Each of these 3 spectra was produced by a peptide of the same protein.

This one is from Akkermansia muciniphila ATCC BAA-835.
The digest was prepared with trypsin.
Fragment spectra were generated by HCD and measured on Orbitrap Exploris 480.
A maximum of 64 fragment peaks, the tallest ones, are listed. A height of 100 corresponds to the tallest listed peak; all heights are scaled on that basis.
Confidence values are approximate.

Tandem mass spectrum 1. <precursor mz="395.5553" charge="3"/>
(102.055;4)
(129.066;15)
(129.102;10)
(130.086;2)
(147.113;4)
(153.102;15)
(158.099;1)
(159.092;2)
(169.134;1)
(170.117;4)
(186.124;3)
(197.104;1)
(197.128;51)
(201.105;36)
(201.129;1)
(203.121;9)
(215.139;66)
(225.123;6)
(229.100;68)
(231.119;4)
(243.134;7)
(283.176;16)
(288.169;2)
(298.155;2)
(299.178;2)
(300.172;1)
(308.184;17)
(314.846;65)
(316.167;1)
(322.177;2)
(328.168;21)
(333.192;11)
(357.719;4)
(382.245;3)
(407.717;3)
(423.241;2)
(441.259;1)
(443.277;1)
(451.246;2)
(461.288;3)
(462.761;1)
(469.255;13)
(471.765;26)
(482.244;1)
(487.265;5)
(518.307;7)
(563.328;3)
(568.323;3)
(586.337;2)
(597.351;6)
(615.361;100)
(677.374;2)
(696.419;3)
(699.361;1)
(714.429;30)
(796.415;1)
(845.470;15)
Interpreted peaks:
mz,ion
147.113,y1
333.192,y2
461.288,y3
518.307,y4
615.361,y5
308.184,y5(2+)
714.429,y6
357.719,y6(2+)
845.470,y7
423.241,y7(2+)
471.765,y8(2+)
314.846,y8(3+)
243.134,b2
129.102,y1-H2O
130.086,y1-NH3
316.167,y2-NH3
443.277,y3-H2O
225.123,b2-H2O
322.177,b3-H2O
102.055,a1
215.139,a2
169.134,VP-CO internal
186.124,GK internal
197.128,VP internal
201.105,PM-CO internal
229.100,PM internal
283.176,PGK internal
328.168,PMV internal
382.245,VPGK internal
469.255,PGKW internal
482.244,PMVPG internal
159.092,immonium W
Assignment: EIPMVPGKWK
Est. probability: 99%

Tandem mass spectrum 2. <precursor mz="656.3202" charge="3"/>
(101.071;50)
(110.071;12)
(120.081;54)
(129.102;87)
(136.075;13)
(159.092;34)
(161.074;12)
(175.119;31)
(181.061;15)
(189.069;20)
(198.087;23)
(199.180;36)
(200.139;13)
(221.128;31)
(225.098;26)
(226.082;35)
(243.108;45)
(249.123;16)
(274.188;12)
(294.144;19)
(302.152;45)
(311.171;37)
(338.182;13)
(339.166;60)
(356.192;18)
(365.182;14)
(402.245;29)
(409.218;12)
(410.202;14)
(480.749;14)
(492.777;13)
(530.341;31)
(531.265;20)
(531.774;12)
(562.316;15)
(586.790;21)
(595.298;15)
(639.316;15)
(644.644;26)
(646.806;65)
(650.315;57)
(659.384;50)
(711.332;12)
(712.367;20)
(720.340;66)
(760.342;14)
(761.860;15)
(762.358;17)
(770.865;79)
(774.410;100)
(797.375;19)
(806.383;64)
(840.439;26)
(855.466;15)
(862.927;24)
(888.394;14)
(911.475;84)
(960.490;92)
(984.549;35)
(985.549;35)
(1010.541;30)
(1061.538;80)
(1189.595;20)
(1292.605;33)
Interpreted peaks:
mz,ion
175.119,y1
274.188,y2
402.245,y3
530.341,y4
659.384,y5
774.410,y6
960.490,y7
480.749,y7(2+)
1061.538,y8
1189.595,y9
595.298,y9(2+)
1292.605,y10
646.806,y10(2+)
720.340,y11(2+)
770.865,y12(2+)
806.383,y13(2+)
862.927,y14(2+)
243.108,b2
356.192,b3
586.790,y9-NH3(2+)
711.332,y11-H2O(2+)
761.860,y12-H2O(2+)
762.358,y12-NH3(2+)
797.375,y13-H2O(2+)
225.098,b2-H2O
226.082,b2-NH3
338.182,b3-H2O
339.166,b3-NH3
409.218,b4-H2O
410.202,b4-NH3
760.342,b7-H2O
101.071,a1
650.315,precursor-H2O(3+)
221.128,TF-CO internal
249.123,TF internal
120.081,immonium F
159.092,immonium W
Assignment: QNLATFCQTWDEKQVR
Est. probability: 99%

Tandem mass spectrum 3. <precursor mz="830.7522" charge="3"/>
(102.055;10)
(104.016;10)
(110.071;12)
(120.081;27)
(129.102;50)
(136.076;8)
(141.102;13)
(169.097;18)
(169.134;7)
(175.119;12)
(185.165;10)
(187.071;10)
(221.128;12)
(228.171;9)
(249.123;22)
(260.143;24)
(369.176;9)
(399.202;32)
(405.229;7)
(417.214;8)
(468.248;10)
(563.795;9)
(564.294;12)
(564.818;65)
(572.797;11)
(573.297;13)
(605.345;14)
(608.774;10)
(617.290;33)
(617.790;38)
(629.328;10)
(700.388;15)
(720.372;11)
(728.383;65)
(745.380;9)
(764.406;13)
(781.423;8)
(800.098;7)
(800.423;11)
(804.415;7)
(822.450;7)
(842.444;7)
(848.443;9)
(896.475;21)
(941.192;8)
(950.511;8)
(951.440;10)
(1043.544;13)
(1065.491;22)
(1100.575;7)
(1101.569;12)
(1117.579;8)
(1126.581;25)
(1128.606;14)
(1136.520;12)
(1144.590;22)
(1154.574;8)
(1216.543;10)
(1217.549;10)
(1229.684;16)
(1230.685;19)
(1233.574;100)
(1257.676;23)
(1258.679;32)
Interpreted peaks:
mz,ion
175.119,y1
405.229,y3
605.345,y5
720.372,y6
951.440,y8
1065.491,y9
1136.520,y10
1233.574,y11
617.290,y11(2+)
728.383,b6
896.475,b8
1043.544,b9
1144.590,b10
572.797,b10(2+)
1257.676,b11
1216.543,y11-NH3
608.774,y11-NH3(2+)
1126.581,b10-H2O
563.795,b10-H2O(2+)
700.388,a6
1229.684,a11
141.102,PA-CO internal
169.097,PA internal
221.128,FT-CO internal
249.123,FT internal
417.214,PAFT internal
120.081,immonium F
564.294,b10-H2O(2+) M+1
573.297,b10(2+) M+1
617.790,y11(2+) M+1
1217.549,y11-NH3 M+1
1230.685,a11 M+1
1258.679,b11 M+1
Assignment: TRGWQVPAFTLPANCQDTVVMR
Est. probability: 99%

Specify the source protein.
Glutamate decarboxylase (Amuc_0372, B2UN99).

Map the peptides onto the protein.
QNLATFCQTWDEKQVR (58-73), EIPMVPGKWK (177-186), TRGWQVPAFTLPANCQDTVVMR (399-420).

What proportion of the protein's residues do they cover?
Of 466 residues, they cover 48 (10%).